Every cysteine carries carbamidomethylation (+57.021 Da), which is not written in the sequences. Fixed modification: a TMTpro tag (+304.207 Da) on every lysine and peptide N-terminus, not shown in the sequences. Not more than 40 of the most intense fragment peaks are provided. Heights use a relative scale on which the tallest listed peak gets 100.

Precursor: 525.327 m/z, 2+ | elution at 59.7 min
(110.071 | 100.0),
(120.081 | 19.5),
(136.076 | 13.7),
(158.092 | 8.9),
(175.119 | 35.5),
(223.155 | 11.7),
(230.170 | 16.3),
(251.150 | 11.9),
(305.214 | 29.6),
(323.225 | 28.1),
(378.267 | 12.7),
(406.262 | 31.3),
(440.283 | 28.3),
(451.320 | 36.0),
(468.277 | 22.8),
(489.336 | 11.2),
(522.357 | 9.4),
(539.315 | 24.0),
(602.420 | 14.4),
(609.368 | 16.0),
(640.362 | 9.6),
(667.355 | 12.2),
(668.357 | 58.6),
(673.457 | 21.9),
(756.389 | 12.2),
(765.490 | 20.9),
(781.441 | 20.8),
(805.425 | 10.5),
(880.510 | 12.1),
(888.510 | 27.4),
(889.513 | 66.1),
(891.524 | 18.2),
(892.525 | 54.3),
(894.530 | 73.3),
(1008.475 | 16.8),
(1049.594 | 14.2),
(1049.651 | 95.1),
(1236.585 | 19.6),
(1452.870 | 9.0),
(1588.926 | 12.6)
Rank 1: ALLAMAR, 70% or LALAAMR, 20%
More than one peptide fits the precursor and some of the fragments.
Fragment ions for the first candidate: 158.092 -> y_1-NH3, 175.119 -> y_1, 305.214 -> whole tag, 489.336 -> b_2, 602.420 -> b_3, 673.457 -> b_4, 1049.651 -> precursor

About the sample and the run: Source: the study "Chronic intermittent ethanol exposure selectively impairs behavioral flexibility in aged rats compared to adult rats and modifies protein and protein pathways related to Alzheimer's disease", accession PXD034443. Taxonomy: Rattus norvegicus. Sample details: material: hippocampus; time: young adult (8 weeks old at start); tmt mix: ethanol gavage and water gavage rats; fraction: 19. Proteins were subjected to digestion with trypsin. The data come from Q Exactive HF.